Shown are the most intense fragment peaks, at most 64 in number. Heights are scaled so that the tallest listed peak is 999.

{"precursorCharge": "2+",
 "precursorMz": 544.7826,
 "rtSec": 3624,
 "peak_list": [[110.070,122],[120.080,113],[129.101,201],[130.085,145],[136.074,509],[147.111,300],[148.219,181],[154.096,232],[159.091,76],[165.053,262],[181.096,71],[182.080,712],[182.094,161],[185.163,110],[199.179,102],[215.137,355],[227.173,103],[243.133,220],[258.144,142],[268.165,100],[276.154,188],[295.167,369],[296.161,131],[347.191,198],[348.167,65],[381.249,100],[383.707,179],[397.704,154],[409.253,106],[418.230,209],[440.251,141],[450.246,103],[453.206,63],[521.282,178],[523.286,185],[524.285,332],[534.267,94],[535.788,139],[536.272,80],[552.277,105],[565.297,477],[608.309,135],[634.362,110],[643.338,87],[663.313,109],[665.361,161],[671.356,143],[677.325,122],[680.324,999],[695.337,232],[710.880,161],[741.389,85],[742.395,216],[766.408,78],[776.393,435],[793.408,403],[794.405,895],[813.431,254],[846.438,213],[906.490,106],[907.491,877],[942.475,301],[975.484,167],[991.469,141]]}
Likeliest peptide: (-17.03)-QALLDFAAEK
Certainty: 0.99
PTMs: cyclisation to pyroglutamate on the N-terminus | Chemical formula: C50H77N11O16 | Mass error: -4.0 ppm | Observed mass: 1087.551 Da | Residues the ladder does not order: Q1-A2
Identified fragments:
- imm F, 120.080
- y1-H2O, 129.101
- y1-NH3, 130.085
- y1, 147.111
- y2-H2O, 258.144
- a3, 268.165
- y2, 276.154
- b3, 296.161
- y3, 347.191
- y4, 418.230
- precursor-NH3++, 536.272
- y5, 565.297
- y6, 680.324
- y7-NH3, 776.393
- y7, 793.408
- y8, 906.490

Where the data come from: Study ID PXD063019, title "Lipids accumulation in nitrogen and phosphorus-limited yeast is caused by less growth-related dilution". Species listed for the study: Yarrowia lipolytica and Rhodotorula toruloides. Conditions of this sample: strain: IFO0880; material: cells; method: label-free data-dependent acquisition, Orbitrap Fusion Lumos. The peptides come from proteins digested with trypsin. Frag. method: HCD.